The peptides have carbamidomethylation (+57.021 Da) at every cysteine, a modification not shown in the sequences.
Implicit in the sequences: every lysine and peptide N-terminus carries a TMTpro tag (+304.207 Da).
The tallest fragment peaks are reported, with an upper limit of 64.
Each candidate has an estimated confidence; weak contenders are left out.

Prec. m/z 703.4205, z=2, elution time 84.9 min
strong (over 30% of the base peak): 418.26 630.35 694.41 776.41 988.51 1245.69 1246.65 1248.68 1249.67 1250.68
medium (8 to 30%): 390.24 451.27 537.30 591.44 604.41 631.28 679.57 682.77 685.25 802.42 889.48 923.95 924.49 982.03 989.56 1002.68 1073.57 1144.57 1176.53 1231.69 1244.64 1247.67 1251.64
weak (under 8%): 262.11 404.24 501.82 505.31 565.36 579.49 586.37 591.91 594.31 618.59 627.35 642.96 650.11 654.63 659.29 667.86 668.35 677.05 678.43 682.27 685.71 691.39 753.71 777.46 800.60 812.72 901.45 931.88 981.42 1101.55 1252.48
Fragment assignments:
262.11 y2 +SR
404.24 y4 +AA
630.35 y6 +LL
802.42 y8 +GD
901.45 y9 +V
451.27 y9^2
988.51 y10 +S
418.26 b1 +I
505.31 b2 +S
604.41 b3 +V
776.41 b5 +GD
889.48 b6 +L
1002.68 b7 +L
1073.57 b8 +A
1144.57 b9 +A
1231.69 b10 +S
586.37 b3-H2O
390.24 a1
694.41 precursor-H2O^2
631.28 y6 M+1
777.46 b5 M+1
989.56 y10 M+1
Suggested sequence: ISVGDLLAASR
How sure: confident
Also possible: none close
Modified residues: only the fixed ones
Calculated monoisotopic mass: 1404.8261 Da
Error: +0.2 ppm
Source protein: ABC transporter ATP-binding protein (KY5_2387c, A0A291Q7C7)
Order not shown by the fragments: G4-D5

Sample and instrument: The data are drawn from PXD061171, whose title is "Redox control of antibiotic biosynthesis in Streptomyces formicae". Organism(s): Streptomyces formicae. Conditions of this sample: material: whole-cell biomass; medium: SFM agar; time: 5 days growth. The peptides come from proteins digested with trypsin. Instrument: Orbitrap Eclipse, CID. Low-resolution MS/MS; allow 0.5 m/z on fragment masses.